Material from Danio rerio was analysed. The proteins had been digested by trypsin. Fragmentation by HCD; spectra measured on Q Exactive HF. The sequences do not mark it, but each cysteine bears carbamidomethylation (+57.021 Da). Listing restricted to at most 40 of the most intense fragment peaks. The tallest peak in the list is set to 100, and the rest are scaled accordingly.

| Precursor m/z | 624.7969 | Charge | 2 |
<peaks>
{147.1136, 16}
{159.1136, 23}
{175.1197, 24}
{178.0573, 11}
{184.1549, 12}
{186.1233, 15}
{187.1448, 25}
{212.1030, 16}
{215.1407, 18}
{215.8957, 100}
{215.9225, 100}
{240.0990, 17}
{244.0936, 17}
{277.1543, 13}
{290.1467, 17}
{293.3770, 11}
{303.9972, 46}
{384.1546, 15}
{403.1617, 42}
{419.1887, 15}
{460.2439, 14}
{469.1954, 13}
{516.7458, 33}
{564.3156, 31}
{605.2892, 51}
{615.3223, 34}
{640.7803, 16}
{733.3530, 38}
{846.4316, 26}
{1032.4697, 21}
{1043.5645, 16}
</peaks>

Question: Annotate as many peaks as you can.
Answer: y1 +R at 175.1197 | y2 +D at 290.1467 | y3 +E at 419.1887 | y5 +SV at 605.2892 | y6 +Q at 733.3530 | y7 +L at 846.4316 | b2 +(pyro)-QQ at 240.0990 | b3 +Y at 403.1617 | a2 at 212.1030

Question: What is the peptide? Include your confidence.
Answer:
* (pyro)-QQYLQSVEDR | 0.99